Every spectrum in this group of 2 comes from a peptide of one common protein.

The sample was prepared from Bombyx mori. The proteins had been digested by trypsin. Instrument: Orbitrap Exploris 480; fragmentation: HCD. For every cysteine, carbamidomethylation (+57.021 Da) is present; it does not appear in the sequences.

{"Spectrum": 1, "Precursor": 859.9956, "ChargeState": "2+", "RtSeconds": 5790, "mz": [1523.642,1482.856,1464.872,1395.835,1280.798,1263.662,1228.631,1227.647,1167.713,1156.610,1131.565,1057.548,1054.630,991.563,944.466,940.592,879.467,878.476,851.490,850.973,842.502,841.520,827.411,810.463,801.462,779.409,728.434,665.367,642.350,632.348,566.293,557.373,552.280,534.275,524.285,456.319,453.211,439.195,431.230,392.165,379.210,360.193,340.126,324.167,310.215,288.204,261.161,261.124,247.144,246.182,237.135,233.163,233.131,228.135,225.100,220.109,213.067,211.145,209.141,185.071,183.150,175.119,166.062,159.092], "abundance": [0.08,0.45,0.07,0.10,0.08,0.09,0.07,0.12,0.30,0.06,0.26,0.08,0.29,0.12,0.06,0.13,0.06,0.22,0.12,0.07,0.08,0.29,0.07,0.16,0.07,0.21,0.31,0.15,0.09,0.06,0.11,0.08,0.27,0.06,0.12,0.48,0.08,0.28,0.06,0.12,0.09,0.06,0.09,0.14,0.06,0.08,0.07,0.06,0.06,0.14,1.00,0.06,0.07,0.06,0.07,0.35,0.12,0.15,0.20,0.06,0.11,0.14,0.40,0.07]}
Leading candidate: VHSDILNVIGNTPLVK, probability 99%
What each peak is: 246.182 y2, 456.319 y4, 557.373 y5, 728.434 y7, 841.520 y8, 940.592 y9, 1054.630 y10, 1167.713 y11, 1280.798 y12, 1395.835 y13, 1482.856 y14, 810.463 y15^2+, 237.135 b2, 324.167 b3, 439.195 b4, 552.280 b5, 665.367 b6, 779.409 b7, 878.476 b8, 991.563 b9, 1263.662 b12, 632.348 b12^2+, 801.462 y15-H2O^2+, 534.275 b5-H2O, 431.230 b8-NH3^2+, 209.141 a2, 524.285 a5, 851.490 precursor-NH3^2+, 183.150 int(PL-CO), 211.145 int(PL), 225.100 int(HS), 228.135 int(LN), 310.215 int(PLV), 340.126 int(HSD), 453.211 int(HSDI)

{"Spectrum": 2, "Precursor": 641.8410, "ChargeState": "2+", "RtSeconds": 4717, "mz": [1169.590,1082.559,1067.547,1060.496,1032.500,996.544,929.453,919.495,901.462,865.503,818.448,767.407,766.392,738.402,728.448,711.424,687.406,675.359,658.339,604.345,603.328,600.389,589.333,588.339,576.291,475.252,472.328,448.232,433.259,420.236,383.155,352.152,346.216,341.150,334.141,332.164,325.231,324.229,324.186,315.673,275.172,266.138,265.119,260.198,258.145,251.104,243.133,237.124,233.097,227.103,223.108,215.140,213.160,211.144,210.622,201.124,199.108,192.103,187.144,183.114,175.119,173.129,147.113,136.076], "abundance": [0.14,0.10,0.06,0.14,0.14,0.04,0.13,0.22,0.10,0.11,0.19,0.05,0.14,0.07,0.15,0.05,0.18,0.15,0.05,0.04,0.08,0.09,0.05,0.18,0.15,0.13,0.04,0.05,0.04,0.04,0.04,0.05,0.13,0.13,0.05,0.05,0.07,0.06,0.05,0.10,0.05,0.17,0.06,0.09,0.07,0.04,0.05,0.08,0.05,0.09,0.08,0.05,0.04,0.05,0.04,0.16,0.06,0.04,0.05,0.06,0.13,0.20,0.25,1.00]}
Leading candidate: ISYTMVLEAQK, probability 99%
What each peak is: 147.113 y1, 275.172 y2, 475.252 y4, 588.339 y5, 687.406 y6, 818.448 y7, 919.495 y8, 1082.559 y9, 1169.590 y10, 201.124 b2, 258.145 y2-NH3, 576.291 y10-H2O^2+, 183.114 b2-H2O, 173.129 a2, 213.160 int(VL), 215.140 int(LE-CO), 223.108 int(SY-CO), 233.097 int(TM), 237.124 int(YT-CO), 243.133 int(LE), 251.104 int(SY), 265.119 int(YT), 332.164 int(TMV), 334.141 int(SYT-H2O), 352.152 int(SYT), 136.076 immonium Y

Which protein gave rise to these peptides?
Cystathionine beta-synthase (A0A8R2R3R1).

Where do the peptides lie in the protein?
ISYTMVLEAQK (58-68), VHSDILNVIGNTPLVK (527-542).

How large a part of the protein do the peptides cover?
Sequence coverage: 27/987 residues, 3%.